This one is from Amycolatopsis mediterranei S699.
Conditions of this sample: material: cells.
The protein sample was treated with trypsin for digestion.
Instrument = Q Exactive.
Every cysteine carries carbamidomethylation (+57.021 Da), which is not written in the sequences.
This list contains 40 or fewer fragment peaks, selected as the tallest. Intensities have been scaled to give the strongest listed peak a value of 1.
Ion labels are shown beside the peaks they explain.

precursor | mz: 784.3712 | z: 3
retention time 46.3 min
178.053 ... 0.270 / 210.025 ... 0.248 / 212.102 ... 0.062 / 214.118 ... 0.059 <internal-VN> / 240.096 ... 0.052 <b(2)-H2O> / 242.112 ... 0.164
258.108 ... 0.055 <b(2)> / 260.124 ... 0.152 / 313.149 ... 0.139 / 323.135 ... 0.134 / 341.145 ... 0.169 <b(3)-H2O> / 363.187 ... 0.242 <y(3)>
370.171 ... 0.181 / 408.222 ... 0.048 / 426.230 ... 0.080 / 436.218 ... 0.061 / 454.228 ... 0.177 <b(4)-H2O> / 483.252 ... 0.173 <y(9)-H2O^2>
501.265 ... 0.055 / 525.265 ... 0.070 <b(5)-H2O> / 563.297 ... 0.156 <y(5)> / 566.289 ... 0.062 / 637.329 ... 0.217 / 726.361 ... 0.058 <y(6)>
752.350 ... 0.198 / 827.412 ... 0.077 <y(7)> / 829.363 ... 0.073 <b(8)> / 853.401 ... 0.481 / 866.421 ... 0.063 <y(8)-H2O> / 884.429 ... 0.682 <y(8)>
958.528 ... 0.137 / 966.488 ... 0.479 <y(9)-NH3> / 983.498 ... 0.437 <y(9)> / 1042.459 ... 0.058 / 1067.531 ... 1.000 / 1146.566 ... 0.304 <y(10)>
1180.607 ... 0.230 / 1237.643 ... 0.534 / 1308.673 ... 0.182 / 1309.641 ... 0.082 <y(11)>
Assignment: EQTIANGDVNYYVGTYSITDK
Reliability: near certain
Could also be: none close
Modified residues: none; Formula: C103H155N25O38; Calculated monoisotopic mass: 2350.0965 Da; Precursor mass error: -2.0 ppm; Backbone bonds with an ion: 10 of 20; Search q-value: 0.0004; Protein: ABC transporter substrate-binding protein (RAM_12015, A0A9R0NUI9); Position in protein: 125-145; Precursor neutral mass: 2350.092 Da; Order not shown by the fragments: E1-Q2, T3-D8, V9-N10, S17-I18, T19-K21
Further peaks fit a co-eluting peptide: TGTAGLTLTDSVFER, charge 2, m/z 784.40; its peaks: b(3) 260.124, b(6) 501.265, y(5) 637.329, y(6) 752.350, y(7) 853.401, y(9) 1067.531, y(11) 1237.643, y(12) 1308.673